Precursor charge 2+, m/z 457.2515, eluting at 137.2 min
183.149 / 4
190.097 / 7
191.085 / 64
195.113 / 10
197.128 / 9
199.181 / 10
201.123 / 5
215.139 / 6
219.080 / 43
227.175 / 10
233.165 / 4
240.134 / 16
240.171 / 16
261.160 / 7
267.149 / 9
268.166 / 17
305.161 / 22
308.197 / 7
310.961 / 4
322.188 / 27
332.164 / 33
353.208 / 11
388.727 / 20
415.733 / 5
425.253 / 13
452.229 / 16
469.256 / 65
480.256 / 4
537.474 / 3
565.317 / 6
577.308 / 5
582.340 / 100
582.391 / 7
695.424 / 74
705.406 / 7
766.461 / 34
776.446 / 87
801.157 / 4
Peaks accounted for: 322.188 = y2 | 469.256 = y3 | 582.340 = y4 | 695.424 = y5 | 766.461 = y6 | 219.080 = b2 | 332.164 = b3 | 305.161 = y2-NH3 | 452.229 = y3-NH3 | 565.317 = y4-NH3 | 268.166 = b3-CH4SO | 191.085 = a2 | 425.253 = precursor-CH4SO++ | 199.181 = int LL-CO | 227.175 = int LL | 233.165 = int LF-CO | 261.160 = int LF
Potential peptides: {"M(ox)ALLFFR": "99%"}
Modifications: oxidation on M1; Chemical formula: C44H68N10O9S; Calculated mass: 912.4891 Da; Precursor mass error: -0.8 ppm; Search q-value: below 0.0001; Protein match: magnesium chelatase (bchH-3, H2VFJ9); Residues: 236-242; Species: Chlorobaculum tepidum; Measured neutral mass: 912.488 Da; Order not fixed by the main ion series: F6-R7

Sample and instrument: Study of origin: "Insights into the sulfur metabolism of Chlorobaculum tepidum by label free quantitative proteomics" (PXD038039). Sample origin: Chlorobaculum tepidum TLS. Conditions of this sample: material: whole cell lysate; time: 40 hours post incubation. Digestion enzyme: trypsin. MS/MS fragmentation: HCD.